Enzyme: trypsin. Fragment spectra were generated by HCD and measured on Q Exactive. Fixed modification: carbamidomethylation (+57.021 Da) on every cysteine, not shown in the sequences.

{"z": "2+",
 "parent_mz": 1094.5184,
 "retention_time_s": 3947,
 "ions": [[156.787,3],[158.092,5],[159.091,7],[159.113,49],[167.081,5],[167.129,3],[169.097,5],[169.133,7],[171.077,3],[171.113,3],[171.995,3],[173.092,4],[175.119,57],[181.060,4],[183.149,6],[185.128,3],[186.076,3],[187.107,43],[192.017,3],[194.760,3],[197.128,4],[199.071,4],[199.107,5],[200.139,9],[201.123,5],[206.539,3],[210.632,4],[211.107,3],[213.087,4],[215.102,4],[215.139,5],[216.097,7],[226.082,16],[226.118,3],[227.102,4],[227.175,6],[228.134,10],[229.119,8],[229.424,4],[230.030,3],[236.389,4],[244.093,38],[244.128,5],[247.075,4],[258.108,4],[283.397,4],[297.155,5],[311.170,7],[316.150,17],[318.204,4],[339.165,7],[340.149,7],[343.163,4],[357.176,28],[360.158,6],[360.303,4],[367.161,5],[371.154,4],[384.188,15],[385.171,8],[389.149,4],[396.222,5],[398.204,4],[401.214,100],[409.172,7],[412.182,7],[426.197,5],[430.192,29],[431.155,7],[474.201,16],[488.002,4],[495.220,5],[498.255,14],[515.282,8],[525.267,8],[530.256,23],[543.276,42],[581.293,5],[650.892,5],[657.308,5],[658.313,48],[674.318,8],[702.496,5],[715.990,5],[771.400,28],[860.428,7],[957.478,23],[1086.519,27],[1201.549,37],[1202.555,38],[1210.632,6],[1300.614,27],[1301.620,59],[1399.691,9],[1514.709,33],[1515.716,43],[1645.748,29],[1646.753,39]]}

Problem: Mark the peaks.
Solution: 175.12 -> y1, 401.21 -> y3, 530.26 -> y4, 658.31 -> y5, 771.40 -> y6, 957.48 -> y7, 1086.52 -> y8, 1201.55 -> y9, 1300.61 -> y10, 1399.69 -> y11, 1514.71 -> y12, 1645.75 -> y13, 187.11 -> b2, 316.15 -> b3, 430.19 -> b4, 543.28 -> b5, 674.32 -> b6, 158.09 -> y1-NH3, 384.19 -> y3-NH3, 169.10 -> b2-H2O, 412.18 -> b4-H2O, 525.27 -> b5-H2O, 159.11 -> a2, 515.28 -> a5, 199.11 -> int(EP-CO), 200.14 -> int(NL-CO), 201.12 -> int(VE-CO), 211.11 -> int(VE-H2O), 215.10 -> int(DV), 216.10 -> int(EN-CO), 226.08 -> int(EN-H2O), 227.10 -> int(EP), 228.13 -> int(NL), 229.12 -> int(VE), 244.09 -> int(EN), 247.08 -> int(MD), 258.11 -> int(QE), 339.17 -> int(ENL-H2O), 343.16 -> int(VEN), 357.18 -> int(ENL), 360.16 -> int(LMD), 431.16 -> int(DEW), 474.20 -> int(NLMD), 159.09 -> immonium W, 1202.56 -> y9 iso1, 1515.72 -> y12 iso1, 1646.75 -> y13 iso1

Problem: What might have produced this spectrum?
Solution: SVENLMDVVDEWIQEPER
P(correct): 99%

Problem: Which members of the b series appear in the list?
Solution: b2, b3, b4, b5 and b6.